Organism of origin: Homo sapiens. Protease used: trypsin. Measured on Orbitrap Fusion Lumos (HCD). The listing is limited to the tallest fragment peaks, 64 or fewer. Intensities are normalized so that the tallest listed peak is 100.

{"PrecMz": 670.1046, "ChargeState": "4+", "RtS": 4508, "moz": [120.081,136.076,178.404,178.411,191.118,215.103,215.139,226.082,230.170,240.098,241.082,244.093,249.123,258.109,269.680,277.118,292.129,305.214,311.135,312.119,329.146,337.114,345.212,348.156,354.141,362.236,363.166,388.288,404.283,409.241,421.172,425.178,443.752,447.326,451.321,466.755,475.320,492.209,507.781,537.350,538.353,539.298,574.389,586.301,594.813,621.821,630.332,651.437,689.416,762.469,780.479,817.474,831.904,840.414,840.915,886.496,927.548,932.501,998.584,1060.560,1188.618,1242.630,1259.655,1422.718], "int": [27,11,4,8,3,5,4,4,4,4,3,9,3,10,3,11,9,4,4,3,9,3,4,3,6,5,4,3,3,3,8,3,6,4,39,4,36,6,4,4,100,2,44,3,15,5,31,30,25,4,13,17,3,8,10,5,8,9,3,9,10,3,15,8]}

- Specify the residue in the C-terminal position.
  The residue is lysine (K).

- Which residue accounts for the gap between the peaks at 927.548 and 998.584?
  A gap of 71.036 fits alanine (A), residue mass 71.037.

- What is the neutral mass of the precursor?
  The calculation (m/z − 1.00728) × 4 returns 2676.389 Da.

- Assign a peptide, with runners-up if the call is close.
  [+304.2071]-GIVDQS[+27.9949]QQAYQEAFEISK[+304.2071]
Reliability: 90%

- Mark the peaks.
  120.081: imm. F, 136.076: imm. Y, 215.103: int(VD), 240.098: int(QE-H2O), 244.093: int(DQ), 249.123: int(FE-CO), 258.109: int(QE), 269.680: y2++, 277.118: int(FE), 292.129: int(YQ), 305.214: cleaved tag, 311.135: int(QEA-H2O), 329.146: int(QEA), 348.156: int(EAF), 362.236: b1, 363.166: int(QAY), 421.172: int(YQE), 447.326: a2, 451.321: y1, 475.320: b2, 492.209: int(AYQE), 538.353: y2, 574.389: b3, 651.437: y3, 689.416: b4, 762.469: y4-H2O, 780.479: y4, 817.474: b5, 927.548: y5, 932.501: b6, 998.584: y6, 1060.560: b7, 1188.618: b8, 1242.630: b9-NH3, 1259.655: b9, 1422.718: b10

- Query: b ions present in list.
  b1, b2, b3, b4, b5, b6, b7, b8, b9 and b10.

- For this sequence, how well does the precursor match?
  The theoretical m/z is 670.1046, which gives an error of 0.0 ppm.